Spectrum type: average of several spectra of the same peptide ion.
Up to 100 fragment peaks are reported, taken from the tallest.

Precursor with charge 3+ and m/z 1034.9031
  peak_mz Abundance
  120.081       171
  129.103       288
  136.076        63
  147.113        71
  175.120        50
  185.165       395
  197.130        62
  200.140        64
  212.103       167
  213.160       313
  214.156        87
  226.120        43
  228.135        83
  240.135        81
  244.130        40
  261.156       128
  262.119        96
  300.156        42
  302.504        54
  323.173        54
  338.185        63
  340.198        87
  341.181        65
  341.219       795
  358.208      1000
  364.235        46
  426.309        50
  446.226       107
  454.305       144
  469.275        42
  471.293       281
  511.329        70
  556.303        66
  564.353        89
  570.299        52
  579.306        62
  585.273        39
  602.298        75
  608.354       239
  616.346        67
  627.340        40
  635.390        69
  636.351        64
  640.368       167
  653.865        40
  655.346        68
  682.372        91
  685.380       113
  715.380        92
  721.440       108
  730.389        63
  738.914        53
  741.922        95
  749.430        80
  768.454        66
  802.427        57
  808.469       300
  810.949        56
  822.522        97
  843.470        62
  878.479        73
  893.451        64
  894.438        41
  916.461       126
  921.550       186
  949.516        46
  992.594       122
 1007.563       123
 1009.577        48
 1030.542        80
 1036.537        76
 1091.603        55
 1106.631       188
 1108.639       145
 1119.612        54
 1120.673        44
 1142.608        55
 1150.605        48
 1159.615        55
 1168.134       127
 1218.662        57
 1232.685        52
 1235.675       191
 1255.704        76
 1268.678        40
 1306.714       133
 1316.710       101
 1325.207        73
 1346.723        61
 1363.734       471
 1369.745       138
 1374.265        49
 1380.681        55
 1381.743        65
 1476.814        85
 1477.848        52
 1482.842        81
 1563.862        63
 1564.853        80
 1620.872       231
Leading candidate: VIQLGEKPGSVFNIGSLGAENALSLHLPNK
Chance of being right: 99%
PTMs: none; Molecular formula: C139H228N38O42; Monoisotopic mass: 3101.6873 Da; Explained intensity: 76%
Ion assignments:
* 120.081 = Imm-F
* 129.103 = y1-H2O
* 147.113 = y1
* 185.165 = a2
* 200.140 = int. NI-CO
* 212.103 = int. PN
* 213.160 = b2
* 228.135 = int. NI
* 244.130 = y2-NH3
* 261.156 = y2
* 262.119 = int. FN
* 300.156 = int. LGE
* 338.185 = int. SLH
* 340.198 = y3-H2O
* 341.181 = y3-NH3
* 341.219 = b3
* 358.208 = y3
* 364.235 = int. LHL
* 426.309 = a4
* 454.305 = b4
* 471.293 = y4
* 511.329 = b5
* 602.298 = int. PGSVFN
* 608.354 = y5
* 640.368 = b6
* 653.865 = y12++
* 682.372 = y13++
* 685.380 = b13++
* 721.440 = y6
* 738.914 = y14++
* 741.922 = b14++
* 768.454 = b7
* 802.427 = y16-NH3++
* 808.469 = y7
* 810.949 = y16++
* 921.550 = y8
* 992.594 = y9
* 1009.577 = b10
* 1106.631 = y10
* 1108.639 = b11
* 1119.612 = y22++
* 1159.615 = y23-NH3++
* 1168.134 = y23++
* 1218.662 = y11-NH3
* 1235.675 = y11
* 1255.704 = b12
* 1306.714 = y12
* 1316.710 = b26++
* 1325.207 = y26++
* 1346.723 = y13-NH3
* 1363.734 = y13
* 1369.745 = b13
* 1381.743 = y27++
* 1476.814 = y14
* 1482.842 = b14
* 1563.862 = y15
* 1564.853 = y15 iso1
* 1620.872 = y16

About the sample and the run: The specimen is from Escherichia coli. Frag. method: HCD.